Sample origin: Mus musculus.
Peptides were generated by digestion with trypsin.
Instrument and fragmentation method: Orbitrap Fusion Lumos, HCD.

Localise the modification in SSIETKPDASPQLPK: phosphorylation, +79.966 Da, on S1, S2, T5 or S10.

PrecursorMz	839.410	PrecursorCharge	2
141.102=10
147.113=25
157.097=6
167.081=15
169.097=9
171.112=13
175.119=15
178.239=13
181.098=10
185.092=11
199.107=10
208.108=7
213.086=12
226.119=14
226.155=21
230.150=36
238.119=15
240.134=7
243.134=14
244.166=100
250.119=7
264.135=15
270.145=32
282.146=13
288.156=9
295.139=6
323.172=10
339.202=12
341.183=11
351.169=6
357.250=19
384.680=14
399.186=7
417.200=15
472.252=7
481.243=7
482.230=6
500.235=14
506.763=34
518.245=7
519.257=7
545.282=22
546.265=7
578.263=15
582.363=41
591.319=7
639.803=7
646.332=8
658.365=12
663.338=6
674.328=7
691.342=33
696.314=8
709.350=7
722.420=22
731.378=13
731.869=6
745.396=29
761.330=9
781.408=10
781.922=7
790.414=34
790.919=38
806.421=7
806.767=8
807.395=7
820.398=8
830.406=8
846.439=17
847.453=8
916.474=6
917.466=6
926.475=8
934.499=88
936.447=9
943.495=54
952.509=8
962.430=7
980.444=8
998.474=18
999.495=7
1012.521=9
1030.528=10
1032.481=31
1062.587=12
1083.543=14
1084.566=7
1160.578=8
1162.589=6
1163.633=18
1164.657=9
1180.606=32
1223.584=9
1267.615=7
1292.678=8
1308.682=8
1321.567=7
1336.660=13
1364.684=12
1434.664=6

Modified at S10: SSIETKPDAS[+79.9663]PQLPK. Fits S10, not T5: y7 at 820.398, y9 at 1032.481 and y10 at 1160.578. b3 at 288.156, b4 at 417.200 and y9 at 1032.481: consistent with S10, not with S2. Agreement with b3 at 288.156, b4 at 417.200 and y9 at 1032.481 is found for S10 but not for S1.

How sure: 0.99
Interpreted peaks: y1 = 147.113, y2 = 244.166, y3 = 357.250, y5 = 582.363, y7 = 820.398, y9 = 1032.481, y10 = 1160.578, b3 = 288.156, b4 = 417.200, b5 = 518.245, b12 = 1321.567, b13 = 1434.664, y2-H2O = 226.155, y7-H3PO4 = 722.420, y9-H3PO4 = 934.499, y10-H3PO4 = 1062.587, y11-H3PO4 = 1163.633, y12-H3PO4 = 1292.678, b3-H2O = 270.145, b4-H2O = 399.186, b5-H2O = 500.235, b10-H3PO4 = 998.474, b12-H3PO4 = 1223.584, b13-H3PO4 = 1336.660, precursor-H3PO4(2+) = 790.414, precursor-H2O(2+) = 830.406, internal PQL = 339.202, internal KPD = 341.183, precursor-H3PO4(2+) 13C = 790.919